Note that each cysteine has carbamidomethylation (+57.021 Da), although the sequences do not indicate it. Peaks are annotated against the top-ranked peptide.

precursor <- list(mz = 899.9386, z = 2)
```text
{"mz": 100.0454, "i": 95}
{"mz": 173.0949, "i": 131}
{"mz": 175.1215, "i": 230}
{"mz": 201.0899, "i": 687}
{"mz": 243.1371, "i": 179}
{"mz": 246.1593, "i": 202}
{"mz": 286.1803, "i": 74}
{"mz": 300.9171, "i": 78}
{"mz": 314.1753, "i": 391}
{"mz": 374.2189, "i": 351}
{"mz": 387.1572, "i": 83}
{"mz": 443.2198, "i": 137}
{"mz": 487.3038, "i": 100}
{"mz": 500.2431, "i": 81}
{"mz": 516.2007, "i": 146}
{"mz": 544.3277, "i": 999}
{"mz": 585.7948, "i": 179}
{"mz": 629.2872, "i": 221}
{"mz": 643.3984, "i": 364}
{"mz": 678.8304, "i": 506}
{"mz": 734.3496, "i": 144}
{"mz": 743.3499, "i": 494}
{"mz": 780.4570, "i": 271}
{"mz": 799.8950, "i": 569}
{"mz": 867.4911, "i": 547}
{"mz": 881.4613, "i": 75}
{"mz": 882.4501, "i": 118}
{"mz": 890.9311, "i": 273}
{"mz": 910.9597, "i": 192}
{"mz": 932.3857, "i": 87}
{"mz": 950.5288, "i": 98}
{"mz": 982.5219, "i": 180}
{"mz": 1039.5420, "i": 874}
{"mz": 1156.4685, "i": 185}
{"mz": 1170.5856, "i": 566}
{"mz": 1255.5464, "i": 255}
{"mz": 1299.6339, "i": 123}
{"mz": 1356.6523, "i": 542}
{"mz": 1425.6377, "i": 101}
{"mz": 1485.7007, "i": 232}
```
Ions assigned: {"y5": 544.33, "y10": 1039.54, "b2": 201.09, "y15++": 799.90, "y11": 1170.59, "y8": 867.49, "y13": 1356.65, "y13++": 678.83, "y14++": 743.35, "b3": 314.18, "y6": 643.40, "y3": 374.22, "precursor-H2O++": 890.93, "y7": 780.46, "b12": 1255.55, "y14": 1485.70, "y1": 175.12, "b6": 629.29, "y2": 246.16, "b11": 1156.47, "y9": 982.52, "y11++": 585.79, "internal-EI": 243.14, "y14-H2O++": 734.35, "b4": 443.22, "a2": 173.09, "y12": 1299.63, "y4": 487.30, "b9": 932.39, "b5": 500.24, "a3": 286.18}
Peptide call: AEIEGEMGDSHVGLQAR
Certainty: very high
Mods: none; Theoretical neutral mass: 1797.8316 Da; Cleavages seen: 15 of 16; Residues whose order the peaks leave open: A1-E2

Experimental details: Experimental condition: material: bacterial cells; medium: meat simulation medium; time: exponential growth phase. Proteolytic enzyme: trypsin. Fragment spectra were generated by HCD and measured on Q Exactive HF-X.